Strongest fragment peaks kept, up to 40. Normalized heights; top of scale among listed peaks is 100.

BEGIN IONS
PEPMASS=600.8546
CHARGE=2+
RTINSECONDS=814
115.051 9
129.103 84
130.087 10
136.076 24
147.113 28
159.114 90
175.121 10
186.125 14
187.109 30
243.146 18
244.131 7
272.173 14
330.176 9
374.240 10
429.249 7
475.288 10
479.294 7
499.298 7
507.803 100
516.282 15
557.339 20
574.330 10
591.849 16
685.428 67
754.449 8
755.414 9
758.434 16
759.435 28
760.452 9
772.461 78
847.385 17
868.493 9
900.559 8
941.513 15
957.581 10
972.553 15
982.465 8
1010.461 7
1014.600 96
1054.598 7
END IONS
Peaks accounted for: y1 at 147.113, y4 at 374.240, y5 at 475.288, y7 at 685.428, y8 at 772.461, y9 at 900.559, y10 at 957.581, y10^2 at 479.294, y11 at 1014.600, y11^2 at 507.803, y12^2 at 557.339, b2 at 187.109, b3 at 244.131, b5 at 429.249, b6 at 516.282, b11 at 941.513, b12 at 1054.598, y1-H2O at 129.103, y1-NH3 at 130.087, y8-H2O at 754.449, a2 at 159.114, parent-H2O^2 at 591.849, GG internal at 115.051, GK internal at 186.125, GGK internal at 243.146, GGKS internal at 330.176
Sequences that fit:
1. SVGGKSPLTGGIK: secure
Modifications: none | Mass error: +6.0 ppm | Matched intensity: 81% | Backbone bonds with an ion: 10 of 12 | Protein: Aldehyde:ferredoxin oxidoreductase (SAMN02745219_01163, A0A1M6EA57) | Residues: 73-85 | Cleavage: one end was not made by the enzyme | Order not shown by the fragments: P7-L8

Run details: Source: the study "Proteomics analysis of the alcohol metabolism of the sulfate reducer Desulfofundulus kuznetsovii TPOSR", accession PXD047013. The sample material stems from Desulfofundulus sp. TPOSR. Experimental condition: strain: TPOSR (DSM 110707); genome: GCF_011393055.1; material: cells; treatment: methanol (20 mM) as electron donor; time: mid-exponential phase. The protease here was trypsin. Tandem mass spectra were obtained on Orbitrap Exploris 480 by means of HCD fragmentation.